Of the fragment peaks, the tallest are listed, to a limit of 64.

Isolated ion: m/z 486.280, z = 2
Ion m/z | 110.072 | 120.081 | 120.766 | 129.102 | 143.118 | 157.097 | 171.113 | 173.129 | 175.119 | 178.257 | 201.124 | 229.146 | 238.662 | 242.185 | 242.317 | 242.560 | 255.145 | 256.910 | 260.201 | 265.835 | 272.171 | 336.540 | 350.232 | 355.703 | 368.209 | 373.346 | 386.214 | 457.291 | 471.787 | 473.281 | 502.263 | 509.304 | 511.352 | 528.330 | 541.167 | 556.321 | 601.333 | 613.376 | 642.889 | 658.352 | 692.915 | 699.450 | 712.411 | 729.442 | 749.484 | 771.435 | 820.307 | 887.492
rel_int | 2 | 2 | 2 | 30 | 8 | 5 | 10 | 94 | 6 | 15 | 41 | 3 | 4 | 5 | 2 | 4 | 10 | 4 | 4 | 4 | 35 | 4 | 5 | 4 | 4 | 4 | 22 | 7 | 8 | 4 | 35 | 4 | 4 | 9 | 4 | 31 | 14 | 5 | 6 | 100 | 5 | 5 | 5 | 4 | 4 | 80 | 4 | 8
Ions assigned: 175.12 is y1, 272.17 is y2, 502.26 is y4, 601.33 is y5, 658.35 is y6, 771.44 is y7, 201.12 is b2, 255.15 is y2-NH3, 173.13 is a2, 129.10 is internal-GV-CO, 143.12 is internal-IG-CO, 157.10 is internal-GV, 171.11 is internal-IG
Plausible peptides:
1) SIIGVTEPR, probability 99%
Calculated monoisotopic mass: 970.5447 Da | Bonds covered: 6 of 8 | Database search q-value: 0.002 | Organism: Homo sapiens | Neutral mass: 970.545 Da | Order not shown by the fragments: S1-I2, T6-E7

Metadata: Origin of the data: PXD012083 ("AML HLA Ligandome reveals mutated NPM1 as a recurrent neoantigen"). Source organism: Homo sapiens. Peptides analyzed as is, no protease digest. Acquired with HCD fragmentation.